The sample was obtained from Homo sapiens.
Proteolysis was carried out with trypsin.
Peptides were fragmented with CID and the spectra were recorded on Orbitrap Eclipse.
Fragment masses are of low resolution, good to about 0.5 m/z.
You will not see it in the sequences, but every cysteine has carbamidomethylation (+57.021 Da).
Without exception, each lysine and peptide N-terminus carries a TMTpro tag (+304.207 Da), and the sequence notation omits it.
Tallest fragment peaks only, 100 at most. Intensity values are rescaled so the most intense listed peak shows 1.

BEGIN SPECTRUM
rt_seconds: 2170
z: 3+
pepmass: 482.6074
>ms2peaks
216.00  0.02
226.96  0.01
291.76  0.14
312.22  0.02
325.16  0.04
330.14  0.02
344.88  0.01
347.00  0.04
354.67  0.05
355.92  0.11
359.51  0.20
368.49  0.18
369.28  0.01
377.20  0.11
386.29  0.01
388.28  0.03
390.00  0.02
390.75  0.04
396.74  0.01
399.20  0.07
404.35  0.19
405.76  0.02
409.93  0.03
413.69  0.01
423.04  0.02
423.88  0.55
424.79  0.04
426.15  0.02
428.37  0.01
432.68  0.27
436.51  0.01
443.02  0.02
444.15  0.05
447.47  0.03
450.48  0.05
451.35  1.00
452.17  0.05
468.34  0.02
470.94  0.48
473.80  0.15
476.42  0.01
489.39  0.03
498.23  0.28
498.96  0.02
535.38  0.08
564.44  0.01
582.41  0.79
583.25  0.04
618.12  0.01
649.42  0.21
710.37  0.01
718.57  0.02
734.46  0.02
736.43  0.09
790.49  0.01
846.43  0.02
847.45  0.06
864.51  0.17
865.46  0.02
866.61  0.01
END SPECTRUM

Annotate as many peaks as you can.
y2++ 291.76 | y3++ 355.92 | y4++ 399.20 | b1 404.35 | b5-H2O++ 423.88 | b5++ 432.68 | y1 451.35 | y1 iso1 452.17 | b6-H2O++ 489.39 | b6++ 498.23 | b2 535.38 | y2 582.41 | y2 iso1 583.25 | b3 649.42 | b4 736.43 | b5-NH3 847.45 | b5 864.51 | b5 iso1 865.46

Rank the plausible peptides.
VMNSQMK (confident, 99%)

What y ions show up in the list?
y1, y2, y3 and y4.

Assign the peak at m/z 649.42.
The ion b3 gives the peak at m/z 649.42; it corresponds to the first 3 residues (VMN), charge 1+.

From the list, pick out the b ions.
b1, b2, b3, b4, b5 and b6.